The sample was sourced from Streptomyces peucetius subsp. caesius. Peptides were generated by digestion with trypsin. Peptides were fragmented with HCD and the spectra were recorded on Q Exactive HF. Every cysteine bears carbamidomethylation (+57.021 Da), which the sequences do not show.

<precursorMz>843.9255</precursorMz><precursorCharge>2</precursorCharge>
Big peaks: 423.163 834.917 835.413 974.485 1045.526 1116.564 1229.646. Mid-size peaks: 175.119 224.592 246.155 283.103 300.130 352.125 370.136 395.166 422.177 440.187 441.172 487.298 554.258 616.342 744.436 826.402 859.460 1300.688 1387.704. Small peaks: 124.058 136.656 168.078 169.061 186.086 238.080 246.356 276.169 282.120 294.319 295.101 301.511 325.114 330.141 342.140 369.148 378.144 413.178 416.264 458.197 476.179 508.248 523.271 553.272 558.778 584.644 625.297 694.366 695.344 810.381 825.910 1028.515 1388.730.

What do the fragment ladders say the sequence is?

Charge 2+ and m/z 843.9255 put the neutral mass of the precursor at 1685.836 Da.

y ladder (C-terminus first), start = water + proton (19.018):
y1 175.119: +156.101 = R
y2 246.155: +71.036 = A
y4 416.264: +170.109 = possibly A + V, or G + L/I
y5 487.298: +71.034 = A
y6 616.342: +129.044 = E
y7 744.436: +128.094 = K
y8 859.460: +115.024 = D
y9 974.485: +115.025 = D
y10 1045.526: +71.041 = A
y11 1116.564: +71.038 = A
y12 1229.646: +113.082 = L/I
y13 1300.688: +71.042 = A
y14 1387.704: +87.016 = S
Going from the last y ion to the whole peptide (MH+): 299.14 = residues left unassigned

b series, reading in from the N-terminus, initial value a proton (1.007):
b2 186.086: +185.079 = possibly A + N, or G + Q
b3 300.130: +114.044 = N
b5 458.197: +158.067 = possibly A + S, or G + T

The steps fix [gap 185.079]NSALAADDKEA[gap 170.109]AR, where a mass stands for residues that they leave open. Leu and Ile weigh the same, so both are written L.

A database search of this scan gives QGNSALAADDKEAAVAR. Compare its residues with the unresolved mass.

185.079: QG, 185.080 by calculation
170.109: AV, 170.106 by calculation
Peptide mass: 1685.833 Da (calculated).

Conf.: 0.99
Ions assigned:
b2-H2O: 168.078
b2-NH3: 169.061
y1: 175.119
b2: 186.086
y2: 246.155
b3-H2O: 282.120
b3-NH3: 283.103
b3: 300.130
int. GNSA: 330.141
b4-H2O: 369.148
b4-NH3: 370.136
y4: 416.264
b5-H2O: 440.187
b5-NH3: 441.172
b5: 458.197
y5: 487.298
y10²⁺: 523.271
b6-H2O: 553.272
b6-NH3: 554.258
y11²⁺: 558.778
y6: 616.342
b7-NH3: 625.297
y14²⁺: 694.366
b8-H2O: 695.344
y7: 744.436
b9-H2O: 810.381
p-H2O²⁺: 834.917
p-NH3²⁺: 835.413
y8: 859.460
y9: 974.485
y10-NH3: 1028.515
y10: 1045.526
y11: 1116.564
y12: 1229.646
y13: 1300.688
y14: 1387.704